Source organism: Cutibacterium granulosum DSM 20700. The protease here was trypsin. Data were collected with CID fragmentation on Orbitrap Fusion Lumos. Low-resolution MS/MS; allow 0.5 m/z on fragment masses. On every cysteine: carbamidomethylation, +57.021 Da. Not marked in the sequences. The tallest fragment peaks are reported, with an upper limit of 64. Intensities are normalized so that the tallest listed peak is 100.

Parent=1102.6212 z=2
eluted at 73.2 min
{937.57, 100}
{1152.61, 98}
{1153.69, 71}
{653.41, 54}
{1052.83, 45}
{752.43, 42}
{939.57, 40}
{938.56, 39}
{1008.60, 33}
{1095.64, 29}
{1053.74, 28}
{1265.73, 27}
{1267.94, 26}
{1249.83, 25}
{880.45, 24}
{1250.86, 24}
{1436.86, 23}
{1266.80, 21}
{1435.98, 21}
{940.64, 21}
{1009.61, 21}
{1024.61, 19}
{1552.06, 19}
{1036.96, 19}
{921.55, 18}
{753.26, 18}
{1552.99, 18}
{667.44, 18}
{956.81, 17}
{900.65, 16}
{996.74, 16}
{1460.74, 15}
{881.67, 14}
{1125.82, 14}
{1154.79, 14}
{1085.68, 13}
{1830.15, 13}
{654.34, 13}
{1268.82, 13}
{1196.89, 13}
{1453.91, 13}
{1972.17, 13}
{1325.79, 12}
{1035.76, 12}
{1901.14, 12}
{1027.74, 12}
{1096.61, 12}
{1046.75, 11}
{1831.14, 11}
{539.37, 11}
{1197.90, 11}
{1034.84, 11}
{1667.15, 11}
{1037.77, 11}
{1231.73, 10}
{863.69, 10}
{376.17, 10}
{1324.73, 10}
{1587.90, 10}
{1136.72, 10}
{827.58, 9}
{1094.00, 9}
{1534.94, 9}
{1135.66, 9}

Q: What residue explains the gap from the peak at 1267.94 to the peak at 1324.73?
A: The observed gap, 56.79, agrees with the residue mass of glycine (G), 57.02.

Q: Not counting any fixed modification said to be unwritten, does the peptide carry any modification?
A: No, nothing to report.

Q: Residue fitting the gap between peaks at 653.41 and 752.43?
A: gap=99.02; residue=valine (V); residue mass=99.07

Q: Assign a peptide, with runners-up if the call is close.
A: IVAISSVVGLLGSAGQVNYAASK
Match confidence: near certain, 99%

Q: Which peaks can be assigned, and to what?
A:
- y4, 376.17
- y5, 539.37
- y6, 653.41
- y6 13C, 654.34
- y7, 752.43
- y7 13C, 753.26
- y8, 880.45
- b10-H2O, 921.55
- y9, 937.57
- y9 13C, 938.56
- b10, 939.57
- b10 13C, 940.64
- y21++, 996.74
- y10, 1008.60
- y10 13C, 1009.61
- b11-H2O, 1034.84
- b11, 1052.83
- b11 13C, 1053.74
- prec-H2O++, 1094.00
- y11, 1095.64
- y11 13C, 1096.61
- y12-NH3, 1135.66
- y12, 1152.61
- y12 13C, 1153.69
- b13, 1196.89
- b13 13C, 1197.90
- b14-H2O, 1249.83
- b14-H2O 13C, 1250.86
- y13, 1265.73
- y13 13C, 1266.80
- b14, 1267.94
- b14 13C, 1268.82
- b15, 1324.73
- y15 or b16-NH3, 1435.98
- y16, 1534.94
- b17, 1552.06
- b17 13C, 1552.99

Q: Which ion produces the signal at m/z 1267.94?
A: The peak at m/z 1267.94 is b14: the first 14 residues (IVAISSVVGLLGSA), charge 1+.

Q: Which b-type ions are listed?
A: b10, b11, b13, b14, b15 and b17.

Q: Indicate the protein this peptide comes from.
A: 3-oxoacyl-ACP reductase (H641_00312, U1GK52), residues 129 to 151.